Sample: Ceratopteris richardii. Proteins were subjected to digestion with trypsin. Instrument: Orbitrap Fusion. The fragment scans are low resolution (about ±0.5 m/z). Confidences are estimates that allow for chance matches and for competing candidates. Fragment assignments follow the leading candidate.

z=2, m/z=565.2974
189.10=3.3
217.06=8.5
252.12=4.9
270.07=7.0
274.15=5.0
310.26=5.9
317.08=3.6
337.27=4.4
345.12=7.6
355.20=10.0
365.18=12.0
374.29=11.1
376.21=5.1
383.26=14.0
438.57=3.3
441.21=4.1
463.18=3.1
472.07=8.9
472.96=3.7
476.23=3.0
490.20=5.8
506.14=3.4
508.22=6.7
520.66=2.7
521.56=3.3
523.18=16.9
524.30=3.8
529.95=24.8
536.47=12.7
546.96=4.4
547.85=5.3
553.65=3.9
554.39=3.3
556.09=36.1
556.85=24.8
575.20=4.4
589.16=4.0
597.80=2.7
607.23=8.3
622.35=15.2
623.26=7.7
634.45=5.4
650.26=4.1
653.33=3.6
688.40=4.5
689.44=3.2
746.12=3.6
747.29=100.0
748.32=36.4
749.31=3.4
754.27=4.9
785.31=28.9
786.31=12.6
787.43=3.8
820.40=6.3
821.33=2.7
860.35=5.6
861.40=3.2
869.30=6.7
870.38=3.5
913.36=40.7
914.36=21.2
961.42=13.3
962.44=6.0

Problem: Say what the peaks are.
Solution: 310.26 (y2), 650.26 (y5), 747.29 (y6), 374.29 (y6++), 860.35 (y7), 961.42 (y8), 529.95 (y9++), 270.07 (b3), 383.26 (b4), 820.40 (b8), 252.12 (b3-H2O), 365.18 (b4-H2O), 355.20 (a4), 556.09 (p-H2O++), 748.32 (y6 13C), 821.33 (b8 13C), 861.40 (y7 13C), 962.44 (y8 13C)

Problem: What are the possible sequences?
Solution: APTIPNPEYK
Confidence: 99%

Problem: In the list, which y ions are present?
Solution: y2, y5, y6, y7, y8 and y9.

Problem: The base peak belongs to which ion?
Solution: Ion: y6. m/z: 747.29. Corresponds to the last 6 residues (PNPEYK), charge 1+.

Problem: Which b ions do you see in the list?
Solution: b3, b4 and b8.

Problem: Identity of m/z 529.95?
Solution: m/z 529.95: y9++, the last 9 residues (PTIPNPEYK), charge 2+.